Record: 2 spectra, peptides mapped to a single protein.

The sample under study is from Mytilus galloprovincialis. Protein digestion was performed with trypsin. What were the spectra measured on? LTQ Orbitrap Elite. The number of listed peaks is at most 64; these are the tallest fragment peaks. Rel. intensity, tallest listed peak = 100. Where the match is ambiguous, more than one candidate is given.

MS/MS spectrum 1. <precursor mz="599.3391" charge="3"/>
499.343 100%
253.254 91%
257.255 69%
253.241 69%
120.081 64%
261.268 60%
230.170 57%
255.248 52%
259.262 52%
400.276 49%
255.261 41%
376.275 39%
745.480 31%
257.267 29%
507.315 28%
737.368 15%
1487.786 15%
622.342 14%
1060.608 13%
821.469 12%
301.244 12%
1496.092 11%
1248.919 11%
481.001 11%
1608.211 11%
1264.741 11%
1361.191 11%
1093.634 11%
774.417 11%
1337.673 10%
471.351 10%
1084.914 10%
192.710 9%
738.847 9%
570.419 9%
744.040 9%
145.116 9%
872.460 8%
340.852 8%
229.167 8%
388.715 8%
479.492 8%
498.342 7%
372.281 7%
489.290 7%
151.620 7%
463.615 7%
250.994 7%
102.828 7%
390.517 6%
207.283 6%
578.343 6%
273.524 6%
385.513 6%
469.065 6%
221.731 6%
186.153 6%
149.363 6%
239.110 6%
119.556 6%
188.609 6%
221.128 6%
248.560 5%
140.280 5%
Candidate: (tmt)-VAVVFVTNDDMK(tmt) [99%]
Fragment ions:
y1 376.275
y2 507.315
y3 622.342
y4 737.368
b2 400.276
b3 499.343
b5 745.480
a1 301.244
a2 372.281
a3 471.351
immonium F 120.081
whole tag 230.170

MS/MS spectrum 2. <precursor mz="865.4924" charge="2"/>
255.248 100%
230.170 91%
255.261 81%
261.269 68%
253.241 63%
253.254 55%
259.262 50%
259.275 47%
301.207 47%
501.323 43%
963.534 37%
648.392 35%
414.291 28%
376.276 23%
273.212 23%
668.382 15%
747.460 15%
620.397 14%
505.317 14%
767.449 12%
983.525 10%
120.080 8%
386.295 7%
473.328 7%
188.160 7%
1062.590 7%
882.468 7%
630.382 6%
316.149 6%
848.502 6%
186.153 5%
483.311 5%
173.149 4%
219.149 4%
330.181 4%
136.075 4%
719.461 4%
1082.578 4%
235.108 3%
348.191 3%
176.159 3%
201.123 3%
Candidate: (tmt)-ALSFVTDVYEK(tmt) [99%]
Fragment ions:
y1 376.276
y2 505.317
y3 668.382
y4 767.449
y5 882.468
y6 983.525
b1 301.207
b2 414.291
b3 501.323
b4 648.392
b5 747.460
b6 848.502
b7 963.534
b3-18 483.311
b4-18 630.382
a1 273.212
a2 386.295
a3 473.328
a4 620.397
a5 719.461
int(VTD) 316.149
int(LSF-18) 330.181
int(LSF) 348.191
immonium F 120.080
immonium Y 136.075
whole tag 230.170

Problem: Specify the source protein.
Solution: UDP-glucose:glycoprotein glucosyltransferase (MGAL_10B055210, A0A8B6CDP2).